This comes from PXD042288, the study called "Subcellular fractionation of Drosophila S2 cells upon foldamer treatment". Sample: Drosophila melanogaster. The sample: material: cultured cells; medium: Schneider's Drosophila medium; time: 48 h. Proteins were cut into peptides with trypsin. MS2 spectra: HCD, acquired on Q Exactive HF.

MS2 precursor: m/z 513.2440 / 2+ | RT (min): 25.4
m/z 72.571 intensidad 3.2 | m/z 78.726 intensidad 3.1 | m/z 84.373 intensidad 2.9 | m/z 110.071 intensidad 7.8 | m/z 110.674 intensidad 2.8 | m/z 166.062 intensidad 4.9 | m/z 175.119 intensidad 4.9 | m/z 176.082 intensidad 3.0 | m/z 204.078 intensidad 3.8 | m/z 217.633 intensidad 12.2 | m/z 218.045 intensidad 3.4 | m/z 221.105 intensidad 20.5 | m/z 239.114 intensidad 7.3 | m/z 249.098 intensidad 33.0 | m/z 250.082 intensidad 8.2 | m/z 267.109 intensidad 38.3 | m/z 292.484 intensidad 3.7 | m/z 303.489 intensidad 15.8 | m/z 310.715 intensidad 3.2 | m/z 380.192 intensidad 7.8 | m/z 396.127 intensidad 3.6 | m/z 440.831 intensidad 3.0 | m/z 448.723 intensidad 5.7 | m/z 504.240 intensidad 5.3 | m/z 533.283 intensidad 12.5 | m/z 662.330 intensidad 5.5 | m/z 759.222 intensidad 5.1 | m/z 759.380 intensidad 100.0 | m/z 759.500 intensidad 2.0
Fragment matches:
* 175.119 = y1
* 533.283 = y4
* 662.330 = y5
* 759.380 = y6
* 380.192 = y6++
* 448.723 = y7++
* 267.109 = b2
* 249.098 = b2-H2O
* 239.114 = a2
* 504.240 = precursor-H2O++
* 110.071 = H immonium
Interpretation: EHPEAWTR, 99%
Mods: none | Error: +0.8 ppm | Cleavages seen: 5 of 7 | Source protein: Exportin-1 (emb, Q9TVM2) | Residues: 52-59 | Taxon: Drosophila melanogaster